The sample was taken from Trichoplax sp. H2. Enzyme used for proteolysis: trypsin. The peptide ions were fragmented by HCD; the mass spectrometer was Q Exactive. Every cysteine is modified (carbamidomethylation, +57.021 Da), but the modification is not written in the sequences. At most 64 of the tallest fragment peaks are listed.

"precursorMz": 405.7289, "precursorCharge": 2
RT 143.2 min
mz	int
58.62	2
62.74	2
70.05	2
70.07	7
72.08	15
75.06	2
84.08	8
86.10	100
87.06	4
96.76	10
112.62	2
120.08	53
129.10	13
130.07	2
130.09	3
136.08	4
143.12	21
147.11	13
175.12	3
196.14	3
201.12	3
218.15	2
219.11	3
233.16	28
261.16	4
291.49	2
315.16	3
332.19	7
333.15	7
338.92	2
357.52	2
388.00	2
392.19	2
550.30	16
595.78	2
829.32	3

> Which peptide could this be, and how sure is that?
{"LFAFNAK": "strong, 95%"}

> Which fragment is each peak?
84.08: Imm-K-NH3, 86.10: Imm-L/I, 87.06: Imm-N, 120.08: Imm-F, 129.10: y1-H2O, 130.09: y1-NH3, 147.11: y1, 201.12: y2-NH3, 218.15: y2, 219.11: int. FA, 233.16: a2, 261.16: b2, 315.16: y3-NH3, 332.19: b3, 333.15: int. AFN, 550.30: y5

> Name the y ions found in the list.
y1, y2 and y5.

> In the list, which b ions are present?
b2 and b3.

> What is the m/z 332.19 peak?
m/z 332.19 is b3: the first 3 residues (LFA), charge 1+.

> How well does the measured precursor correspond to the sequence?
With a calculated m/z of 405.7291, the error comes to -0.4 ppm.